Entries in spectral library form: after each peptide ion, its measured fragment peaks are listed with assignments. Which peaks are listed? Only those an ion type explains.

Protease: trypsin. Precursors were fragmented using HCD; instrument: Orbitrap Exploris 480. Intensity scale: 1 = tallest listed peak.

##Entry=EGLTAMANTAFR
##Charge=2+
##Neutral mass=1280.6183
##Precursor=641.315
102.055|0.064 a1
104.053|0.060 immonium M
120.081|0.064 immonium F
143.118|0.052 int GL-CO
145.097|0.061 int TA-CO
169.061|0.102 b2-H2O
171.112|0.050 int GL
173.092|0.086 int TA
175.119|0.150 y1
187.071|0.341 b2
187.144|0.109 int LT-CO
197.128|0.056 int LT-H2O
215.139|0.091 int LT
272.160|0.069 a3
282.145|0.075 b3-H2O
300.156|0.119 b3
322.187|0.050 y2
383.192|0.210 b4-H2O
393.227|0.055 y3
401.203|0.056 b4
454.230|0.138 b5-H2O
494.275|0.090 y4
585.269|0.037 b6-H2O
608.315|0.281 y5
662.327|0.040 y6-NH3
679.352|0.706 y6
793.367|0.045 y7-NH3
810.393|1.000 y7
864.409|0.036 y8-NH3
881.430|0.815 y8
982.477|0.733 y9
1095.562|0.033 y10
$$$$
Match confidence: 0.99

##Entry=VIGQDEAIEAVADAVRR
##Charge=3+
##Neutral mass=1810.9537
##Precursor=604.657
143.117|0.012 int IG-CO
171.112|0.028 int IG
175.119|0.026 y1
185.165|0.372 a2
186.087|0.011 int GQ
213.160|0.104 b2
301.115|0.010 int GQD
429.250|0.010 y8++
493.771|0.016 y9++
501.325|0.033 y4
585.833|0.044 y11++
650.354|0.092 y12++
707.868|0.140 y13++
763.382|0.028 y14-NH3++
771.898|0.035 y14++
791.897|0.042 y15-NH3++
800.407|1.000 y15++
856.951|0.088 y16++
$$$$
Match confidence: 0.99